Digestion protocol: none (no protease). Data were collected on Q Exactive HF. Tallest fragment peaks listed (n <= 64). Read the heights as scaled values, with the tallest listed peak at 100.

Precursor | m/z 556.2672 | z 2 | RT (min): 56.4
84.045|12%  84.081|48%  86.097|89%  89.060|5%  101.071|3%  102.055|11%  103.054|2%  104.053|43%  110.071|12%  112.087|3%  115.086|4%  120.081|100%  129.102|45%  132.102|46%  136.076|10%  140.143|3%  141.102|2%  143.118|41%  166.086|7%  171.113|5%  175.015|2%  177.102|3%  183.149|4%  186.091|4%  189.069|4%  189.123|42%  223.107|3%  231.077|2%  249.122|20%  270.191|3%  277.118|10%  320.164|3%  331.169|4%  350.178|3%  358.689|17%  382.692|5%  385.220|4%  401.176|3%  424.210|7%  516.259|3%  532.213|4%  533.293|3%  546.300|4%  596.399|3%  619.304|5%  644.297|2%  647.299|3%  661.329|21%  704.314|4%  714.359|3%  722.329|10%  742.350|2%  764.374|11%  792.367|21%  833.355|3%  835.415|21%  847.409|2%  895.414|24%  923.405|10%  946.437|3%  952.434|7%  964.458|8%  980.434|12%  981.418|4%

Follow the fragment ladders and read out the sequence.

Precursor (2+) at m/z 556.2672: neutral mass 1110.520 Da.

y ladder (C-terminus first), start = water + proton (19.018):
y1 132.102: +113.084 = L/I
y2 189.123: +57.021 = G
y3 320.164: +131.041 = M
y ion 722.329: +402.165 = a stretch of undetermined residues
y ion 835.415: +113.086 = L/I
y ion 964.458: +129.043 = E
Last y -> MH+ (whole peptide): 147.07 = F

b series, reading in from the N-terminus, initial value a proton (1.007):
b2 277.118: +276.111 = perhaps E + F (order unknown)
b4 546.300: +269.182 = perhaps L/I + R (order unknown)
b5 661.329: +115.029 = D
b6 792.367: +131.038 = M
b7 923.405: +131.038 = M
b8 980.434: +57.029 = G
Whole peptide (MH+, less water) minus the last b ion: 113.08 = L/I

From b 546.300, y 722.329 and the neutral mass: 156.09 = R

Answer: the peptide is FEIRDMMGL, with calculated mass 1110.520 Da. The mass differences alone cannot distinguish L from I.

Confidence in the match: 0.99
Interpreted peaks:
* 84.045 = immonium E-H2O
* 86.097 = immonium L/I
* 102.055 = immonium E
* 104.053 = immonium M
* 112.087 = immonium R-NH3
* 120.081 = immonium F
* 132.102 = y1+
* 171.113 = y2-H2O+
* 189.069 = internal-MG
* 189.123 = y2+
* 249.122 = a2+
* 270.191 = internal-IR
* 277.118 = b2+
* 320.164 = y3+
* 331.169 = b5++
* 385.220 = internal-IRD
* 516.259 = internal-IRDM
* 546.300 = b4+
* 644.297 = b5-NH3+
* 661.329 = b5+
* 704.314 = y6-H2O+
* 722.329 = y6+
* 764.374 = a6+
* 792.367 = b6+
* 835.415 = y7+
* 895.414 = a7+
* 923.405 = b7+
* 952.434 = a8+
* 964.458 = y8+
* 980.434 = b8+